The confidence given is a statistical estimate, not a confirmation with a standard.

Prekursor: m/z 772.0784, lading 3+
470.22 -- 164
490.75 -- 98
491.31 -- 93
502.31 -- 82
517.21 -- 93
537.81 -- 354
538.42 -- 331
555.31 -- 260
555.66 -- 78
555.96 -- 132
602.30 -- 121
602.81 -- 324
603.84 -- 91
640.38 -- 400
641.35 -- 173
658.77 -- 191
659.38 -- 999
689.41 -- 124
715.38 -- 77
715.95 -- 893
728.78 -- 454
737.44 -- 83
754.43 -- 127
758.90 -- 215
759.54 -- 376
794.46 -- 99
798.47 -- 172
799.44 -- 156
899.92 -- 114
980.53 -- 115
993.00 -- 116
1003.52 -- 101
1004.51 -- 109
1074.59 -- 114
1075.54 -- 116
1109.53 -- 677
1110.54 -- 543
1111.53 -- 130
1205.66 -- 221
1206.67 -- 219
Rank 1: [+304.2071]-TAYPGWEPPNVPALWQAI
Confidence: 90%
Alternatives: none found
Modifications: a TMTpro tag on the N-terminus; Molecular formula: C105[13C]7H161N23[15N]2O28; Monoisotopic mass: 2313.2118 Da; Precursor error: +0.7 ppm; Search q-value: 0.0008; From protein: Bifunctional protein (KY5_1314c, A0A291Q3Z8); Protein positions: 1046-1063; Precursor neutral mass: 2313.213 Da; Residues whose order the peaks leave open: T1-Y3, P8-V11, P12-L14, Q16-I18
Fragment matches: 517.21 y4, 555.66 b7(2+), 640.38 b3, 641.35 b3 M+1, 737.44 b4, 758.90 b11(2+), 794.46 b5, 798.47 y7, 980.53 b6, 993.00 b15(2+), 1109.53 b7, 1110.54 b7 M+1, 1205.66 y11

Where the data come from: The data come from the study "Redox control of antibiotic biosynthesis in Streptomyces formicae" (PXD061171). Sampled organism(s): Streptomyces formicae. Digestion enzyme: trypsin. Instrument and fragmentation method: Orbitrap Eclipse, CID. The fragment scans are low resolution (about ±0.5 m/z).